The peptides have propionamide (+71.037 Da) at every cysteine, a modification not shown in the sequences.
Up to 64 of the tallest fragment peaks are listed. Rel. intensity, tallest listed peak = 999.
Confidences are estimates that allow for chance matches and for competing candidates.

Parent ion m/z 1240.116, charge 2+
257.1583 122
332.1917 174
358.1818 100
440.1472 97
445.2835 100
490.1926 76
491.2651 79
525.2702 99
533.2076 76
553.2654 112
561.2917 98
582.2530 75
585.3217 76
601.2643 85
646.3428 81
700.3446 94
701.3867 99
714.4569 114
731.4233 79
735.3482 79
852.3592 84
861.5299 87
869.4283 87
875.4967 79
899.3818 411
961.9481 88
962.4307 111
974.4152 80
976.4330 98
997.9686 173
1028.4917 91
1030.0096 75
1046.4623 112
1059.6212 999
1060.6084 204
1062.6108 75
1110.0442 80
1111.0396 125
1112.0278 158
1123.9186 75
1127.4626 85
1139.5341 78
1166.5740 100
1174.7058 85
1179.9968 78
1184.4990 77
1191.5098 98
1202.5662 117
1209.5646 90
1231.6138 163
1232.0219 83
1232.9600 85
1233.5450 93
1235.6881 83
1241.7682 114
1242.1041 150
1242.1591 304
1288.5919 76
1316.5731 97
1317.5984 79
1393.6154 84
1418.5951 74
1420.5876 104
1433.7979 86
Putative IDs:
  FIYEGSSDFSCLPTFGVIIGQK | very high, 99%
Modified residues: only the fixed ones
Elemental formula: C115H171N25O34S
Monoisotopic mass: 2478.2141 Da
Intensity explained: 37%
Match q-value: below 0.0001
Source protein: Peroxisomal multifunctional enzyme type 2 (HSD17B4, P51659)
Residues: 363-384
Organism: Homo sapiens
Measured neutral mass: 2478.217 Da
Residues whose order the peaks leave open: G5-D8, S10-L12, P13-T14, G16-I18, G20-K22
Ion assignments: 332.1917 y3, 445.2835 y4, 525.2702 a4, 553.2654 b4, 714.4569 y7, 861.5299 y8, 899.3818 b8, 1028.4917 y19++, 1046.4623 b9, 1059.6212 y10, 1110.0442 y20++, 1166.5740 y21++, 1231.6138 parent-NH3++, 1420.5876 b12, 1433.7979 y13

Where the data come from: The sample was sourced from Homo sapiens. Sample conditions: material: cerebral cortex; clinical group: Alzheimer disease; extract: sarkosyl-insoluble fraction. Protein cleavage by trypsin. Acquisition was done on timsTOF Pro.